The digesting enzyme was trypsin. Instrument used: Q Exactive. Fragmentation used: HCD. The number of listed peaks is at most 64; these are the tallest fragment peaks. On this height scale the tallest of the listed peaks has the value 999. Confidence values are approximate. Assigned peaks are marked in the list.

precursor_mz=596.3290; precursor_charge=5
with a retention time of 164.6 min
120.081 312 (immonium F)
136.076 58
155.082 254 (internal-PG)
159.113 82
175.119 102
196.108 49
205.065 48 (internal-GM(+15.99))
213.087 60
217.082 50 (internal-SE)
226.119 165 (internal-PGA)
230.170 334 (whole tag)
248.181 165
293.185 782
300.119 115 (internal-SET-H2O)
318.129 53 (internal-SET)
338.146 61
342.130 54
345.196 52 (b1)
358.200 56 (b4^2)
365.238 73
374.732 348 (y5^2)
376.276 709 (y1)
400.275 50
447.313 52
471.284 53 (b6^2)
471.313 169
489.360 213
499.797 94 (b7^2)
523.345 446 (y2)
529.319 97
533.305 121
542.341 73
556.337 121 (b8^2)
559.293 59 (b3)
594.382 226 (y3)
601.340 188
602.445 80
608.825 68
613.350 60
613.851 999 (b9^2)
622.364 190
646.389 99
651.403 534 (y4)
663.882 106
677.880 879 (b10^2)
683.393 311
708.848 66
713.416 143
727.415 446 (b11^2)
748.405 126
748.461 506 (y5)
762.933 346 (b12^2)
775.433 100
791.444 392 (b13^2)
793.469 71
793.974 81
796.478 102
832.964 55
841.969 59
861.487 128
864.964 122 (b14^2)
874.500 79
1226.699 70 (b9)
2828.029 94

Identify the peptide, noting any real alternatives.
(+229.16)-DVDRIIGLDQVAGM(+15.99)SETALPGAFK(+229.16)
Conf.: 99%
Runners-up: nothing close